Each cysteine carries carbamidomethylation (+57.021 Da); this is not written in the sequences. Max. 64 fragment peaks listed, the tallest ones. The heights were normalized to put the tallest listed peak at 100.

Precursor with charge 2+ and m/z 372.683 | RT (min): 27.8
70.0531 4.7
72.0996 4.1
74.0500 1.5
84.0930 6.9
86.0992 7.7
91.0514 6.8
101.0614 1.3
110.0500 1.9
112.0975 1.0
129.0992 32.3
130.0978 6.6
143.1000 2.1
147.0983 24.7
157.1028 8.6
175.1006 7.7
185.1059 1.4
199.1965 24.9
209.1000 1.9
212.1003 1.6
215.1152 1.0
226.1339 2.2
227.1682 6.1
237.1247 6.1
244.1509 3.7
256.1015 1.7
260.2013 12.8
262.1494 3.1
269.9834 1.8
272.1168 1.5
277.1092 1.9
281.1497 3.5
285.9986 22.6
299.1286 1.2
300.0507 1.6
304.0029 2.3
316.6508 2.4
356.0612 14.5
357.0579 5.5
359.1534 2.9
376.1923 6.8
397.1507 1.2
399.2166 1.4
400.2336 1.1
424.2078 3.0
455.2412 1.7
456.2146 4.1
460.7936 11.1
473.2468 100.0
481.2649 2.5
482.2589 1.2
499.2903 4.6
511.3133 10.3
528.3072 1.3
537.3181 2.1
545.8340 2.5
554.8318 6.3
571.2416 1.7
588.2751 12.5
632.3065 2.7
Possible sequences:
1. GVDPNSR, probability 95%
Mods: none; Explained intensity: 32%; Backbone bonds with an ion: 4 of 6; From protein: Jupiter microtubule associated homolog 1 (JPT1, Q9UK76); Location: 9-15; Residues whose order the peaks leave open: G1-V2, S6-R7
Ions assigned:
mz,ion
237.12,y4 2+
262.15,y2
376.19,y3
455.24,y4-H2O
456.21,y4-NH3
473.25,y4
571.24,y5-NH3
588.28,y5

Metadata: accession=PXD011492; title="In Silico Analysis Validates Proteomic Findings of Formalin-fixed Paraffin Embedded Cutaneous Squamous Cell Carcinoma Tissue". This one is from Homo sapiens. The sample: material: skin tissue, formalin-fixed paraffin-embedded, laser-capture microdissected; clinical group: cutaneous squamous cell carcinoma tumor. Digestion: trypsin. Instrument for these spectra: LTQ Orbitrap.